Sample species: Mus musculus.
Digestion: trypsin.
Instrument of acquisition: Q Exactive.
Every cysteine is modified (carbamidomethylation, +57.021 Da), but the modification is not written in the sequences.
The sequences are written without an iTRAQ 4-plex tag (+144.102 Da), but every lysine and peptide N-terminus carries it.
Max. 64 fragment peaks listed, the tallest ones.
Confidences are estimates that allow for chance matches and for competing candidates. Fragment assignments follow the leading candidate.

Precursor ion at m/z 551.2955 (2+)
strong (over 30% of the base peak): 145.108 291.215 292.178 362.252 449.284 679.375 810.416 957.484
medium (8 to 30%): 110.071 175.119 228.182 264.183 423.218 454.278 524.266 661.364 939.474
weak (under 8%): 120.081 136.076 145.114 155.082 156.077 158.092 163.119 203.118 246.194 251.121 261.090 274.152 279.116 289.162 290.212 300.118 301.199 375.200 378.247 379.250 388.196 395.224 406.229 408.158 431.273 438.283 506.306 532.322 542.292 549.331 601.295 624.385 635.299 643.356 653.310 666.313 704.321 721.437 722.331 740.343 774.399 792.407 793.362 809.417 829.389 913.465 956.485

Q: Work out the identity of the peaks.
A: {"291.215": "y1", "810.416": "y6", "145.108": "tag ion", "449.284": "y3", "362.252": "y2", "292.178": "b1", "679.375": "y5", "661.364": "y5-18", "264.183": "a1", "423.218": "b2", "524.266": "a3", "635.299": "b4-18", "722.331": "b5-18", "542.292": "p-18^2+", "653.310": "b4", "261.090": "int. ME", "792.407": "y6-18", "431.273": "y3-18", "532.322": "y4-18", "120.081": "immonium F", "740.343": "b5", "395.224": "a2", "793.362": "b6-18"}

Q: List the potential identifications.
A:
  FMETSAK: high, 98%